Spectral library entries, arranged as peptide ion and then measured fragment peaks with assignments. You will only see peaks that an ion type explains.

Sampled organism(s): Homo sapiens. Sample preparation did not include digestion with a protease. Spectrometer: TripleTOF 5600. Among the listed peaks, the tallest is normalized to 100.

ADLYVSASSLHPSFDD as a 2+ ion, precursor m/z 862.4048
110.073	40	imm(H)
300.163	73	b3
435.231	38	a4
463.229	30	b4
562.290	26	b5
580.220	52	y5
702.349	19	b7-H2O
769.377	20	y14(2+)
917.411	29	y8
1004.439	75	y9
1075.482	41	y10
1162.509	100	y11
1261.582	65	y12
1424.653	28	y13
P(correct): 90%

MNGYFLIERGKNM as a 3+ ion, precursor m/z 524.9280
120.082	83	imm(F)
136.075	54	imm(Y)
229.065	38	b2-NH3
246.094	58	b2
554.304	31	y9(2+)
664.340	57	y11(2+)
716.350	27	y6-H2O
721.364	33	y12(2+)
734.368	42	y6
847.448	39	y7
960.533	54	y8
1090.563	24	y9-NH3
1107.591	86	y9
1270.659	34	y10
1406.676	31	b12-NH3
1441.704	100	y12
P(correct): 99%